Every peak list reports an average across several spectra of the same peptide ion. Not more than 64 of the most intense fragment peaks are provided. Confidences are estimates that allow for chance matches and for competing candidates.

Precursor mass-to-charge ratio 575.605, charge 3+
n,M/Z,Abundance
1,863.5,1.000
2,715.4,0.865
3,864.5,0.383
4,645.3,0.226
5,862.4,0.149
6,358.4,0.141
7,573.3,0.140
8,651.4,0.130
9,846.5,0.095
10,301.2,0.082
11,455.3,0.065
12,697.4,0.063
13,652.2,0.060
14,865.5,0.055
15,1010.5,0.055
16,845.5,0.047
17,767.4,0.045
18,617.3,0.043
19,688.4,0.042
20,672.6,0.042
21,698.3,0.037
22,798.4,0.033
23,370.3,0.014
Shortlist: {"HYQSGAAM(ox)PDEL(+6)QQK": "90%"}
PTMs: oxidation on M8 and a heavy SILAC label on L12
Formula: C66[13C]6H111N21O26S
Calculated mass: 1723.7931 Da
Matched intensity: 83%
Organism: Escherichia coli
Order not fixed by the main ion series: H1-Y2, Q3-G5, P9-D10, E11-K15
Annotation:
b2 301.2
b7++ 358.4
b5 573.3
y5 651.4
y5 13C 652.2
b7-H2O 697.4
b7 715.4
y7-NH3 846.5
b8 862.4
y7 863.5
y7 13C 864.5
y8 1010.5

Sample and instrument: Origin (species): Escherichia coli. Peptides were fragmented with HCD. The fragment scans are low resolution (about ±0.5 m/z).